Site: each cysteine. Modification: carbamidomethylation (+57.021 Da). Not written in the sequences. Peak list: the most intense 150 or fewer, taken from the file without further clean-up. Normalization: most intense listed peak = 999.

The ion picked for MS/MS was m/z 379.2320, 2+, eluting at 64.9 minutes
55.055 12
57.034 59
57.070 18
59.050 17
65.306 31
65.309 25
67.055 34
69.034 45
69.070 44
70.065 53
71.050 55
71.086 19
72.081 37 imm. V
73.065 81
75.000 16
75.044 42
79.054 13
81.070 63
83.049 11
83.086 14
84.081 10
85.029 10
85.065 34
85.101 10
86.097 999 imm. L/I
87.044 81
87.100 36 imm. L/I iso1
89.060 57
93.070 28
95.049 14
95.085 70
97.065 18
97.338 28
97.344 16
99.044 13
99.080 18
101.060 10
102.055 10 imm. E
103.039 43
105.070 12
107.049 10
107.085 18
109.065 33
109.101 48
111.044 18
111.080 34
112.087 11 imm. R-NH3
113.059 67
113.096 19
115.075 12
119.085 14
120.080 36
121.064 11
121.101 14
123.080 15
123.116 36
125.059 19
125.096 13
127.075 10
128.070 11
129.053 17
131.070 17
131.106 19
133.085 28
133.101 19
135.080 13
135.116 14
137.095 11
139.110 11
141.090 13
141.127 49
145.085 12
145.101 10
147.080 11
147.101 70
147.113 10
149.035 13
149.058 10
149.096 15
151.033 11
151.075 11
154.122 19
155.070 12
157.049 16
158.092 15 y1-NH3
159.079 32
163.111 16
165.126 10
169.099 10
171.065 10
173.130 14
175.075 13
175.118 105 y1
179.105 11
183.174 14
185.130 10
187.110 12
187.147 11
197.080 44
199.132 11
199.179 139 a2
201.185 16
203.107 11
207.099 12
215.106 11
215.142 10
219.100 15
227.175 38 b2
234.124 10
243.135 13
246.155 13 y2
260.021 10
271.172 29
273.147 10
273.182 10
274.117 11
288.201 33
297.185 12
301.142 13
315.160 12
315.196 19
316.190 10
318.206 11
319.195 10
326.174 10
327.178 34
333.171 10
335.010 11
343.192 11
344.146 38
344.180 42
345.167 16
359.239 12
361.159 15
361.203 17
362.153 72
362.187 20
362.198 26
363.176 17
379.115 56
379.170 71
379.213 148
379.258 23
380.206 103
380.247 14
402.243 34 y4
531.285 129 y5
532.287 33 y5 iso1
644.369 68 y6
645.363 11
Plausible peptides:
1) LLEGVAR (0.80)
Observed mass: 756.449 Da

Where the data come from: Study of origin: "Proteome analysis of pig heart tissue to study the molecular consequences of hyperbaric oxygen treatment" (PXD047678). The sample was sourced from Sus scrofa domesticus. Sample conditions: material: heart tissue (left ventricle); treatment: control (normobaric ventilation); extract: Triton X-100 insoluble pellet (myofilaments). Proteins were subjected to digestion with trypsin. Precursors were fragmented using HCD; instrument: Q Exactive.